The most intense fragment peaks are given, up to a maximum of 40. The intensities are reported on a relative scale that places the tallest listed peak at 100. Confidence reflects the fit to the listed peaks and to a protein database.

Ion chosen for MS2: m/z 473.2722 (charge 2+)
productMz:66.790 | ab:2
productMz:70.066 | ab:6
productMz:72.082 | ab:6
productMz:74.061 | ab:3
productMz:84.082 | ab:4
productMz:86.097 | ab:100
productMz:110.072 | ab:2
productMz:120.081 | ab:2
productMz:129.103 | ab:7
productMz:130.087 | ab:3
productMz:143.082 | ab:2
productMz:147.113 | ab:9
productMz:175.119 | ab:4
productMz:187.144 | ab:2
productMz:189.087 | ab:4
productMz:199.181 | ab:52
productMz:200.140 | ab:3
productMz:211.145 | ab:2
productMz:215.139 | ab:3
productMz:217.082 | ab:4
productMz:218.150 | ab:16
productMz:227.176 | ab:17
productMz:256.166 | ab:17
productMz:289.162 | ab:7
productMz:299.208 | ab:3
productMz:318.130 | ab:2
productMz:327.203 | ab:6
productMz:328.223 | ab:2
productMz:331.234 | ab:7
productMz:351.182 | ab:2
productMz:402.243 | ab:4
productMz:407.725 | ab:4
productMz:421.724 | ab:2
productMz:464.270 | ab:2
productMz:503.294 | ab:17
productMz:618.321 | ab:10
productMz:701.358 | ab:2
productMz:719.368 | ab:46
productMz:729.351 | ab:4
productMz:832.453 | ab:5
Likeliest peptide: LLTDTLGGR [high]
Modifications: none | Theoretical neutral mass: 944.5291 Da | Mass error: +0.8 ppm | Cleavages seen: 7 of 8 | Protein match: Enolase (eno, A1B9D2) | Residues: 298-306 | Observed mass: 944.530 Da
Interpreted peaks: 86.097 imm L/I; 199.181 a2; 719.368 y7; 227.176 b2; 503.294 y5; 618.321 y6; 289.162 y3; 832.453 y8; 402.243 y4; 217.082 int(TD); 407.725 y8-H2O 2+; 175.119 y1; 189.087 int(TD-CO); 74.061 imm T; 215.139 int(LT); 351.182 y7-H2O 2+; 701.358 y7-H2O; 187.144 int(LT-CO); 318.130 int(TDT); 464.270 parent-H2O 2+; 328.223 b3

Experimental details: organism=Paracoccus denitrificans PD1222. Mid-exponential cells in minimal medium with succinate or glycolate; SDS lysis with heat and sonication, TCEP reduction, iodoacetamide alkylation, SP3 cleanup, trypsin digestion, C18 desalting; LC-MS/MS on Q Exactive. Sample conditions: strain: PD1222; material: cells; time: mid-exponential phase; extract: SDS lysate, tryptic peptides (SP3). The proteins had been digested by trypsin. MS used: Q Exactive.